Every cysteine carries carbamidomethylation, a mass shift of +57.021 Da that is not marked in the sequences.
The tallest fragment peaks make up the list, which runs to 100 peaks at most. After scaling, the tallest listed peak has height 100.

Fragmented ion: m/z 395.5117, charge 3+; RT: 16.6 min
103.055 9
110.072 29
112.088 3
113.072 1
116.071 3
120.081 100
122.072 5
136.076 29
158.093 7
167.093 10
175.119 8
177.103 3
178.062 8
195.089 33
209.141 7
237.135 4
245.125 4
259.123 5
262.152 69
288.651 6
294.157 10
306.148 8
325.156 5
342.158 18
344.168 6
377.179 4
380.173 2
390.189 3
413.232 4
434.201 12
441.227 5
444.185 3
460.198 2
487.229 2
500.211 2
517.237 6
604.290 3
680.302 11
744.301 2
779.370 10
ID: FGHVYM(ox)GN(deam)SR (0.99)
Elemental formula: C51H73N15O16S
Calculated mass: 1183.5080 Da
Precursor error: +4.4 ppm
From protein: Cartilage intermediate layer protein 1 (CILP, O75339)
Residues: 507-516
Stretches of unproven order: F1-H3
Fragment matches: 175.12 y1; 262.15 y2; 377.18 y3; 434.20 y4; 744.30 y6; 342.16 b3; 441.23 b4; 604.29 b5; 158.09 y1-NH3; 245.13 y2-NH3; 517.24 y5-CH4SO; 680.30 y6-CH4SO; 779.37 y7-CH4SO; 177.10 a2; 413.23 a4; 167.09 internal GH-CO; 195.09 internal GH; 209.14 internal HV-CO; 237.14 internal HV; 294.16 internal GHV; 110.07 immonium H; 112.09 immonium R-NH3; 120.08 immonium F; 136.08 immonium Y

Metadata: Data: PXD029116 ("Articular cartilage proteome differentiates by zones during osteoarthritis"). Species sampled: Homo sapiens. Experimental condition: material: articular cartilage; extract: deep zone. Proteolysis was carried out with trypsin. Data acquired on Q Exactive.